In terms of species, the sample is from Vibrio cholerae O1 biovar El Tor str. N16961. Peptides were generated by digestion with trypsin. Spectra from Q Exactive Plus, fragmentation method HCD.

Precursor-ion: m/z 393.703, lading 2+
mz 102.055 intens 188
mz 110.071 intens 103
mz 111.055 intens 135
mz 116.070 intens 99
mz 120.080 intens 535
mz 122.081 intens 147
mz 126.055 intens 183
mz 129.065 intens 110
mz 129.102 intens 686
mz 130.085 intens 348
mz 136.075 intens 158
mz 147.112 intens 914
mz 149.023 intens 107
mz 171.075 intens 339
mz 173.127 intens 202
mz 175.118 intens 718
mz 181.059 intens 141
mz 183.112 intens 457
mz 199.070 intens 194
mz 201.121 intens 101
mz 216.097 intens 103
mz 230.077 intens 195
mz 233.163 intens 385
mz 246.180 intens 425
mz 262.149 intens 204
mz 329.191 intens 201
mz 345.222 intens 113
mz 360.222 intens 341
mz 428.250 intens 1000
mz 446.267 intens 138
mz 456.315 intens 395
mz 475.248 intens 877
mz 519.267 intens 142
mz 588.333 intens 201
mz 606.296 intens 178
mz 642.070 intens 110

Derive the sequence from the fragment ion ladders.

A precursor at m/z 393.703 with charge 2+ means a neutral mass of 785.391 Da.

For the y series, read from the C-terminus and start from water plus a proton (19.018):
y1 147.112: +128.094 = K
y2 246.180: +99.068 = V
y3 360.222: +114.042 = N
y4 475.248: +115.026 = D
y5 588.333: +113.085 = L/I
From the last y ion to the intact peptide (MH+): 198.07 = an unassigned stretch

From these steps alone: <198.07>LDNVK. Each L may be isoleucine.

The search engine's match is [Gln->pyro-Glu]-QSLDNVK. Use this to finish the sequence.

198.07 = [Gln->pyro-Glu]-QS (calculated 198.064)
The peptide's calculated mass is 785.392 Da.

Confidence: secure
Fragment assignments:
y1 +K	147.112
y2 +V	246.180
y3 +N	360.222
y4 +D	475.248
y5 +L	588.333
b2 +[Gln->pyro-Glu]-QS	199.070
y1-H2O	129.102
y1-NH3	130.085
b2-H2O	181.059
a2	171.075